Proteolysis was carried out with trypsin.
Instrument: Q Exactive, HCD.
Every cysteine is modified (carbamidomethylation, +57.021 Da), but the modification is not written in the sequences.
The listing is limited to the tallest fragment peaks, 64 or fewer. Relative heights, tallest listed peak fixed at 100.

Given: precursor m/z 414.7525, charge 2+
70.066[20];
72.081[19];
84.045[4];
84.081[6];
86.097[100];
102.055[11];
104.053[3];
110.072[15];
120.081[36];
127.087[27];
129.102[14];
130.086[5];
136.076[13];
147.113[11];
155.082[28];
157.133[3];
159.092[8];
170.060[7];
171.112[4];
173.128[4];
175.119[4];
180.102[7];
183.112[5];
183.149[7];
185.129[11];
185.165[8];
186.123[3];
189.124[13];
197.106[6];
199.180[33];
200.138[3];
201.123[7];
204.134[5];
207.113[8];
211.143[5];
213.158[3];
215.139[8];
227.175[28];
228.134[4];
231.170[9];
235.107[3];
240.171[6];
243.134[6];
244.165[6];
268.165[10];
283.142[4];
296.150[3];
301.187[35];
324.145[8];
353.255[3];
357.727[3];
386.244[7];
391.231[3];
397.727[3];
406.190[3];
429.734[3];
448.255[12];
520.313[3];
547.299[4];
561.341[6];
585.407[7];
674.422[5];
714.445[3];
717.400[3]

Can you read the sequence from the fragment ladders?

Precursor neutral mass is 827.490 Da (m/z 414.7525, charge state 2+).

y ladder from the C-terminus, baseline water + proton = 19.018:
y1 147.113: +128.095 = K
y2 204.134: +57.021 = G
y3 301.187: +97.053 = P
y4 448.255: +147.068 = F
y5 561.341: +113.086 = L/I
y6 674.422: +113.081 = L/I
Last y ion to MH+: 154.08 = a gap that could be G + P

b series, read from the N-terminus, beginning at a proton (1.007):
b2 155.082: +154.075 = a gap that could be G + P
b3 268.165: +113.083 = L/I

Result: [gap 154.075]LLFPGK, incomplete where a mass is shown. Each L may be isoleucine.

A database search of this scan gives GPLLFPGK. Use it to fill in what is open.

GP accounts for the 154.075 gap (calc. 154.074).
The peptide's calculated mass is 827.491 Da.

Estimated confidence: very high
Interpreted peaks: immonium P = 70.066, immonium K-NH3 = 84.081, immonium L/I = 86.097, immonium F = 120.081, a2 = 127.087, y1-H2O = 129.102, y1-NH3 = 130.086, y1 = 147.113, b2 = 155.082, internal-PL-CO = 183.149, y2-H2O = 186.123, internal-LL-CO = 199.180, y2 = 204.134, internal-PL = 211.143, internal-LL = 227.175, a3 = 240.171, b3 = 268.165, y3 = 301.187, y7 2+ = 386.244, y4 = 448.255, y5 = 561.341, y6 = 674.422